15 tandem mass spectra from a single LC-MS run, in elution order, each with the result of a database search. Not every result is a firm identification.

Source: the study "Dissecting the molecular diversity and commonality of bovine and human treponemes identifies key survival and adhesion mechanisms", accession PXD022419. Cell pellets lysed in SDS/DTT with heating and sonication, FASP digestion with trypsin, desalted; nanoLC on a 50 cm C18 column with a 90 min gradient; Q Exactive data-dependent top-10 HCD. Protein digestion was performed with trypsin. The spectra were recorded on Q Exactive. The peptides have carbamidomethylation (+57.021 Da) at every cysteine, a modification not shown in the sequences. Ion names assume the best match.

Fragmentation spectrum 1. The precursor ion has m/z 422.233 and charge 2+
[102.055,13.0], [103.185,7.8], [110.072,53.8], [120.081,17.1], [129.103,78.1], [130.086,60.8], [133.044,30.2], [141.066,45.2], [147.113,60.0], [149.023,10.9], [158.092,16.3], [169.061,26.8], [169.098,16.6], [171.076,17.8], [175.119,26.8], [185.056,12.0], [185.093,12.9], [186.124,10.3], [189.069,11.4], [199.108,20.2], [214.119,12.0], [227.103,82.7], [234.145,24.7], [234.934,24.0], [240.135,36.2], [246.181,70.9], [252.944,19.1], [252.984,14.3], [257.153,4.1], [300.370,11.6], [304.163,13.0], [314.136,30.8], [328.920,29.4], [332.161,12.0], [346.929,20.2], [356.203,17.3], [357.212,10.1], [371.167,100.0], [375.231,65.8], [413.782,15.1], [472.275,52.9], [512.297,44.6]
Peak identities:
129.103	y1-H2O
246.181	y2
375.231	y3
130.086	y1-NH3
147.113	y1
472.275	y4
314.136	int SPE
169.061	b2-NH3
158.092	a2
102.055	imm. E
357.212	y3-H2O
Top hit: ANVSPEVK - 0.70; else something unlisted - 0.30

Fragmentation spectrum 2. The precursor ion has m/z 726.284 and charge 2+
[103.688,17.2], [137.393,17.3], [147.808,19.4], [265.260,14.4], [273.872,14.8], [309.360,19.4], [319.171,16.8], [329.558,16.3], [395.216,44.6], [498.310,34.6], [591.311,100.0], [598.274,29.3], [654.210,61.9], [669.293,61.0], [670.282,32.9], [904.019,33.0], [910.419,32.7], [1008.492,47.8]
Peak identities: none
Top hit: not identified

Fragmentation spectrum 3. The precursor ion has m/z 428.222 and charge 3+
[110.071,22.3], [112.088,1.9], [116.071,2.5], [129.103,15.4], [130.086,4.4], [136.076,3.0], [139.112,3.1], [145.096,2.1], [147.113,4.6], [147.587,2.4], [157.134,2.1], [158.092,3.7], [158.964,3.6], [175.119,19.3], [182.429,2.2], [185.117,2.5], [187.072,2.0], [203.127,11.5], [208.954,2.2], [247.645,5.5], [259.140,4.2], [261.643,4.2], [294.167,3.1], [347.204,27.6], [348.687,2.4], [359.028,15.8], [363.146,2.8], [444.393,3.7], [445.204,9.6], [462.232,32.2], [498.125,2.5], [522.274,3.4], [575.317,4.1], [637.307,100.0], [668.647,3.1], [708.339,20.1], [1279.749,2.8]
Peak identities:
462.232	y4
347.204	y3
708.339	b7
175.119	y1
445.204	y4-NH3
575.317	y5
158.092	y1-NH3
112.088	imm. R-NH3
Top hit: IFGTGTMLDTAR - 0.85; else something unlisted - 0.15
Modifications: none; Matched intensity: 33%; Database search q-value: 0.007

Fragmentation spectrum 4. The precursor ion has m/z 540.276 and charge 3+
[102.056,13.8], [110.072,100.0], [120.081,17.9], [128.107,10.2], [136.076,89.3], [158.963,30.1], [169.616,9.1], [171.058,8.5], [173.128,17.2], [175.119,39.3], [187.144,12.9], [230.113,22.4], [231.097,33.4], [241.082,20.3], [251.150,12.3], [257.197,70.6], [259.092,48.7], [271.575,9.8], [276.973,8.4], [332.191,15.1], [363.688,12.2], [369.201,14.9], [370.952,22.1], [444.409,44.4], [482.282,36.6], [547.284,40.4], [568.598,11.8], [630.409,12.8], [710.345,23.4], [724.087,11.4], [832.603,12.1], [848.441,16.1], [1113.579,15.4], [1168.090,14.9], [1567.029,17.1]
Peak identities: none
Top hit: unknown

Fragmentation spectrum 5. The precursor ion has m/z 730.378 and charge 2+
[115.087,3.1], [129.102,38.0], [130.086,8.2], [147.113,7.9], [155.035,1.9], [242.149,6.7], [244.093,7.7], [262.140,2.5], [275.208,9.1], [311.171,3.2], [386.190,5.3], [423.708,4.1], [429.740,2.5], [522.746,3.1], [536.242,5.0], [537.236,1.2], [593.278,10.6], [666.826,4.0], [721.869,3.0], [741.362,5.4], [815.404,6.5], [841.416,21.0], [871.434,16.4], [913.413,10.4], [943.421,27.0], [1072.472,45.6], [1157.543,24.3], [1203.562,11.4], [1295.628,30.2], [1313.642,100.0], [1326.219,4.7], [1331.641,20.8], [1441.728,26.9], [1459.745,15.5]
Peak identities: none
Top hit: no reliable match

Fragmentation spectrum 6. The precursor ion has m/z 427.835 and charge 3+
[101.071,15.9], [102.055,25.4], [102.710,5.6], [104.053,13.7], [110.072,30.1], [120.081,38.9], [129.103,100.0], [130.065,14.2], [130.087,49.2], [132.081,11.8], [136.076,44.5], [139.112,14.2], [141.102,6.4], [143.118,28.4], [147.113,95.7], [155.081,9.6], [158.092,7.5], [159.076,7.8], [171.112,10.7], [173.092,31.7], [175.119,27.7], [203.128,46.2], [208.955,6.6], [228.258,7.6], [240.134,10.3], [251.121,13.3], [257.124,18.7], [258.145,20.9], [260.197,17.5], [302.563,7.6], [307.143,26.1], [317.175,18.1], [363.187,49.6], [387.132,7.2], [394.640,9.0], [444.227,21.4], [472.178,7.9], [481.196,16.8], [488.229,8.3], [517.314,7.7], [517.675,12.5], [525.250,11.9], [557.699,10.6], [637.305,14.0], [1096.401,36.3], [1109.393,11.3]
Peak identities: none
Top hit: no peptide assigned

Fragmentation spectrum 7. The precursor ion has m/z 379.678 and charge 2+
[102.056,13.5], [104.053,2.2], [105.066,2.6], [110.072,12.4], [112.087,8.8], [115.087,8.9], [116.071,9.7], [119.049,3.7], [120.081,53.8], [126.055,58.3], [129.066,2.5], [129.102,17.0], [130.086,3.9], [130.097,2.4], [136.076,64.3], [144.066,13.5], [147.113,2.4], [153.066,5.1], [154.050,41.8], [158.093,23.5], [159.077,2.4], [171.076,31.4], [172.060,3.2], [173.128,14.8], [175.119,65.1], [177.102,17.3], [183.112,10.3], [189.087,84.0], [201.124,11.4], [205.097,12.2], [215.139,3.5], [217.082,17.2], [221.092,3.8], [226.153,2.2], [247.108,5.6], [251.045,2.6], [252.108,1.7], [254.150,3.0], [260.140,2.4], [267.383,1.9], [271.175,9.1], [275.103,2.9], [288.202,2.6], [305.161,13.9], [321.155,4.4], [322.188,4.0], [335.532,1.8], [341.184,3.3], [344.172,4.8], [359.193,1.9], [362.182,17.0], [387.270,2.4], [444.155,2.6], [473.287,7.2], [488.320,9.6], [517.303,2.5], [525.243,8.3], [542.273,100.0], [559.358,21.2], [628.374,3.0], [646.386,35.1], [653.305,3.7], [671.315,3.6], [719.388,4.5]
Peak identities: none
Top hit: unassigned

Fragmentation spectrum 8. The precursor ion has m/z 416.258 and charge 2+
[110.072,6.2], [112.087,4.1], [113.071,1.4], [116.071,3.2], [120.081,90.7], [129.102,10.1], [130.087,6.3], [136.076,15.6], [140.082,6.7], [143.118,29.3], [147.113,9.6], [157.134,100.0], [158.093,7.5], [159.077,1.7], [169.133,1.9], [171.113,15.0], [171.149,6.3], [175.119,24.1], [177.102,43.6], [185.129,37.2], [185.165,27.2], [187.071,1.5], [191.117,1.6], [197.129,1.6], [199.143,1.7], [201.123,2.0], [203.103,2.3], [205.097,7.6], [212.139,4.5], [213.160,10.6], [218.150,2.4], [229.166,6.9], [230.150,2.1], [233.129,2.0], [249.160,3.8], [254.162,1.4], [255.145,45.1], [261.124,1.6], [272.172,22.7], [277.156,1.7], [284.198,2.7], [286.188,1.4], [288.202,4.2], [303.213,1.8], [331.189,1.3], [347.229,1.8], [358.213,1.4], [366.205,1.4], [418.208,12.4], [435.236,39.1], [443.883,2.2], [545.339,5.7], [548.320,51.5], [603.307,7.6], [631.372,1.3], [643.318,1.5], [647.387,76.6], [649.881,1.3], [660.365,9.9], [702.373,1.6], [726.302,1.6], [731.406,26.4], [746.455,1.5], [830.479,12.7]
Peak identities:
157.134	a2
647.387	y5
548.320	y4
255.145	y2-NH3
435.236	y3
185.129	b2
185.165	int IV-CO
175.119	y1
272.172	y2
136.076	imm. Y
418.208	y3-NH3
213.160	int IV
158.093	y1-NH3
112.087	imm. R-NH3
249.160	int IY-CO
284.198	b3
233.129	int YP-CO
277.156	int IY
261.124	int YP
254.162	y2-H2O
Top hit: AIVIYPR - 0.90
Modifications: none; Matched intensity: 58%; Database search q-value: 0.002

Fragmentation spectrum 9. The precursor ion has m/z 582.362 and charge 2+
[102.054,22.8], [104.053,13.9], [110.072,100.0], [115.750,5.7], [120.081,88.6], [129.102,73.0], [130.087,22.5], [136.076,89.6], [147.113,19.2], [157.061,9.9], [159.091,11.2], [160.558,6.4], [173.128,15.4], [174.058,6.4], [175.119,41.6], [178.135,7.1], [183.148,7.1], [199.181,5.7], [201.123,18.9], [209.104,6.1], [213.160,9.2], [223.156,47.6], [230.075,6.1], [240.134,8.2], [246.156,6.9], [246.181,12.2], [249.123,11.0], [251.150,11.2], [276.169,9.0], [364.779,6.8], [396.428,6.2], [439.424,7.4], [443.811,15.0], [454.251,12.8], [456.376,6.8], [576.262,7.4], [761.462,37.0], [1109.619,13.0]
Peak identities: none
Top hit: not identified

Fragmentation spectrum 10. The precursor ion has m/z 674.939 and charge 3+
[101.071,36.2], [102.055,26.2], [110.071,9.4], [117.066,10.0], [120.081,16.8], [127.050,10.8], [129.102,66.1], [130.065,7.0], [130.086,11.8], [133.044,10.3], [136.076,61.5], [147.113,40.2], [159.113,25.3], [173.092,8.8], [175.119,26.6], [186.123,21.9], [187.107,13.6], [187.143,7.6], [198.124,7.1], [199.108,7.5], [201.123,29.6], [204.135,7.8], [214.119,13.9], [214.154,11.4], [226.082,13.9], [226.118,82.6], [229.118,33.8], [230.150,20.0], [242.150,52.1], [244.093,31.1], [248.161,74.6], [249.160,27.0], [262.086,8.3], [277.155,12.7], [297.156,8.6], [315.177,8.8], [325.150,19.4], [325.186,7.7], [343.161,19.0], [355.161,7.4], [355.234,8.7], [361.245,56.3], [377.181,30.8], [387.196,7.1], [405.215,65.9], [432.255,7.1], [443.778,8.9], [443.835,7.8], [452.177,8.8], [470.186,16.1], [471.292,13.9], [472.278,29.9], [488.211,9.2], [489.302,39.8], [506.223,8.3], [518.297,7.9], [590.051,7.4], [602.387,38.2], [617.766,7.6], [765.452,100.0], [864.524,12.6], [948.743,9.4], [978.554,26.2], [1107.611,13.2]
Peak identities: none
Top hit: unknown

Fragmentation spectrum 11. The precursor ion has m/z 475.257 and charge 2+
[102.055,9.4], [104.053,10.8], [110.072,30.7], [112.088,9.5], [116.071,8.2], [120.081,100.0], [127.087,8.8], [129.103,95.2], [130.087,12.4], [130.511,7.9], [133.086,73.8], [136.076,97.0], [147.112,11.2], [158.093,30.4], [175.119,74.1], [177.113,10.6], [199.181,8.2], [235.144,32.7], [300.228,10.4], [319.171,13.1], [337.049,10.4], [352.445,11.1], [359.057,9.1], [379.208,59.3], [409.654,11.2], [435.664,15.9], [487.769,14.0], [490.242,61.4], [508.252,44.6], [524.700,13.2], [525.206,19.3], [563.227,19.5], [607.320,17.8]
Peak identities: none
Top hit: no peptide assigned

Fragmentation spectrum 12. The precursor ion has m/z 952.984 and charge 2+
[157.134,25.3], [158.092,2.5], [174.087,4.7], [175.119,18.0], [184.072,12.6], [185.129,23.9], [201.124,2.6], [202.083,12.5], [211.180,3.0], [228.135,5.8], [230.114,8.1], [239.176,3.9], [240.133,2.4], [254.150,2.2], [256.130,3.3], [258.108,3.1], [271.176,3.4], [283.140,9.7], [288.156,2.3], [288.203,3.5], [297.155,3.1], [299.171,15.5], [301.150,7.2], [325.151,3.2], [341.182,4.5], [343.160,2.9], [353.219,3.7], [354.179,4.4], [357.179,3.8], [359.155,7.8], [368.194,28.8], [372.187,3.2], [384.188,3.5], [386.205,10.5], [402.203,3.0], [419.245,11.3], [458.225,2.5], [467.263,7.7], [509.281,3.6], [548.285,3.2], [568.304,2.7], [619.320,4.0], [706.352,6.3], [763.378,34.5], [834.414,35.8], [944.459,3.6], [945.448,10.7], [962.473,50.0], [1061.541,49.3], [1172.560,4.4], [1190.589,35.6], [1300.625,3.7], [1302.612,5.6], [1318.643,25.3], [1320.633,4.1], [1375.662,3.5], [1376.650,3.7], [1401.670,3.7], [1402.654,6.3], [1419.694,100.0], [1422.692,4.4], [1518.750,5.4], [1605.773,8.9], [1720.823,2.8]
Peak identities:
1419.694	y13
962.473	y9
1061.541	y10
834.414	y8
1190.589	y11
763.378	y7
368.194	b4-H2O
157.134	a2
1318.643	y12
185.129	b2
175.119	y1
299.171	b3
184.072	int NS-H2O
202.083	int NS
419.245	y3
945.448	y9-NH3
386.205	b4
283.140	int NSV-H2O
230.114	int TQ
359.155	int TQE
467.263	b5-H2O
301.150	int NSV
706.352	y6
1402.654	y13-NH3
228.135	int IN
1518.750	y14
174.087	int NS-CO
619.320	y5
357.179	int QEV
1300.625	y12-H2O
1401.670	y13-H2O
944.459	y9-H2O
288.203	y2
271.176	a3
548.285	y4
258.108	int QE
568.304	b6-H2O
201.124	int VT
158.092	y1-NH3
458.225	int VTQE
288.156	int SVT
Top hit: AINSVTQEVQAGSAEMLR via the M+1 peak - 0.90
Modifications: none; Matched intensity: 88%

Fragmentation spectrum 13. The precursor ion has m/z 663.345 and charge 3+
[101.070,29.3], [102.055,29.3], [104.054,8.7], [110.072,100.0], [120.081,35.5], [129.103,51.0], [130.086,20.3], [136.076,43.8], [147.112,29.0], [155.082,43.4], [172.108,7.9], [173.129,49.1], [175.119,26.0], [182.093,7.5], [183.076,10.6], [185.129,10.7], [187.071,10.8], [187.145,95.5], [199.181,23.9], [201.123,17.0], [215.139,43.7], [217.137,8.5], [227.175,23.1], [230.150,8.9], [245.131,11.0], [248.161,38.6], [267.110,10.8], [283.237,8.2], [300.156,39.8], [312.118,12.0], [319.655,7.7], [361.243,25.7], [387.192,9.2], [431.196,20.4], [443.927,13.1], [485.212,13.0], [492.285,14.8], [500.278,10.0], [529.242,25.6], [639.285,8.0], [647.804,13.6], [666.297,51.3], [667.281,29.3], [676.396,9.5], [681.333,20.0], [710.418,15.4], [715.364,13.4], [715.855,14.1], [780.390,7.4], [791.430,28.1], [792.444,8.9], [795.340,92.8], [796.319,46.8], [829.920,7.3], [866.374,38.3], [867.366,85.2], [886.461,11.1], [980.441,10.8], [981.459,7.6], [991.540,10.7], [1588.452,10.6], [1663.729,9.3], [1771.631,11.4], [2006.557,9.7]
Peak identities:
110.072	imm. H
187.145	int LT-CO
795.340	b7-H2O
867.366	b8-NH3
666.297	b6-H2O
129.103	y1-H2O
173.129	int IS-CO
796.319	b7-NH3
215.139	int LT
300.156	int IDA
248.161	y2
866.374	b8-H2O
120.081	imm. F
101.070	a1
667.281	b6-NH3
102.055	imm. E
147.112	y1
791.430	y7
361.243	y3
529.242	b5-H2O
431.196	int DAIM
130.086	y1-NH3
201.123	int IS
492.285	y4
647.804	b12-H2O++
485.212	int EAFH
312.118	b3-NH3
886.461	y16-NH3++
245.131	int IM
187.071	int DA
980.441	b9-NH3
267.110	int HE
991.540	y9
185.129	int AI
183.076	b2-NH3
676.396	y6
230.150	y2-H2O
104.054	imm. M
217.137	int IM-CO
172.108	a2
182.093	b2-H2O
Top hit: QAEAFHEAISIDAIMLTK - 0.90
Modifications: none; Matched intensity: 78%; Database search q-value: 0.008

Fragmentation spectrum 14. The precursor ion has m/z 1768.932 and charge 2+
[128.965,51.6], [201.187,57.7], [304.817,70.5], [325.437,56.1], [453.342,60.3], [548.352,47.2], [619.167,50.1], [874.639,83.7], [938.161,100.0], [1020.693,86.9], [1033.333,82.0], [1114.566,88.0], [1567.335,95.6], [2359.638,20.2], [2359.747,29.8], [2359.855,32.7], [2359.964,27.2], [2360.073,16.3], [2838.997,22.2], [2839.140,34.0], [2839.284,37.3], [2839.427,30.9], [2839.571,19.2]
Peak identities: none
Top hit: not identified

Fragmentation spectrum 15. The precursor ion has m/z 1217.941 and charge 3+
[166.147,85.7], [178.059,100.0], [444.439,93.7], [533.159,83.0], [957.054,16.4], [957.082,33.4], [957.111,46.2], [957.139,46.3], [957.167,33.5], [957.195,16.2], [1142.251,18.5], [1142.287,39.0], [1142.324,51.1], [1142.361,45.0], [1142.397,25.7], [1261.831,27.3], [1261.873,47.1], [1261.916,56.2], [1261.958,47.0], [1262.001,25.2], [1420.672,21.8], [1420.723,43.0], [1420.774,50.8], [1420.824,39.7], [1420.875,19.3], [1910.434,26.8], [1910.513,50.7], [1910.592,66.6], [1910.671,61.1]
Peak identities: none
Top hit: no confident match